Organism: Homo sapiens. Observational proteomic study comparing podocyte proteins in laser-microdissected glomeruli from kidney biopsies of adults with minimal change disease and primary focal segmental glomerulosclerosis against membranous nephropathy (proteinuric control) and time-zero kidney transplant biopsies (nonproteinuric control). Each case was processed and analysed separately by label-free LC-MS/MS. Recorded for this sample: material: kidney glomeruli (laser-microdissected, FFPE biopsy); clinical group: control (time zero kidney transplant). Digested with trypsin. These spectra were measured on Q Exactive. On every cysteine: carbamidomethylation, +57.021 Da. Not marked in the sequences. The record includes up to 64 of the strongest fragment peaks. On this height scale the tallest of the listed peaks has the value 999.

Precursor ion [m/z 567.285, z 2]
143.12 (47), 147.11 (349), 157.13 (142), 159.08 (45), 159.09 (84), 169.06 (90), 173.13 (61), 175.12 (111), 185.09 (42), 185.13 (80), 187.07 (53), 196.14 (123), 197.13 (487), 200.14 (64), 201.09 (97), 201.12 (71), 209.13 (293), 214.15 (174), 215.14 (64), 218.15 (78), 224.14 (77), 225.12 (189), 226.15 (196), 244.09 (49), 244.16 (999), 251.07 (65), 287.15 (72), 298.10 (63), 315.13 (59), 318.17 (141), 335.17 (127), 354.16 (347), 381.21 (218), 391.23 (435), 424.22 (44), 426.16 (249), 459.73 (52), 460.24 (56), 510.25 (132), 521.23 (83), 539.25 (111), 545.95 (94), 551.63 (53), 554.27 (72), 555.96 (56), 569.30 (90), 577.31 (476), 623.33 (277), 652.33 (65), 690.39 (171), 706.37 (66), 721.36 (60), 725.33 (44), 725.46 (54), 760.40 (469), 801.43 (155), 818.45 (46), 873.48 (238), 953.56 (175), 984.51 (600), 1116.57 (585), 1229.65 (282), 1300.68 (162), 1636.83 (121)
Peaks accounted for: 244.16 y2; 577.31 y4; 391.23 y3; 147.11 y1; 426.16 b4-H2O; 226.15 y2-H2O; 690.39 y5; 801.43 y6-NH3; 539.25 b5-H2O; 169.06 b2-H2O; 159.09 imm W; 298.10 b3-H2O; 315.13 internal-GEQ; 187.07 b2; 818.45 y6; 159.08 a2
Proposed peptides:
1. EGEQIWFPK | 0.99
Mods: none | Molecular formula: C54H76N12O15 | Share of listed intensity explained: 33% | Backbone bonds with an ion: 7 of 8 | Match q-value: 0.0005 | Source protein: Dendrin (DDN, O94850) | Organism: Homo sapiens | Neutral mass: 1132.555 Da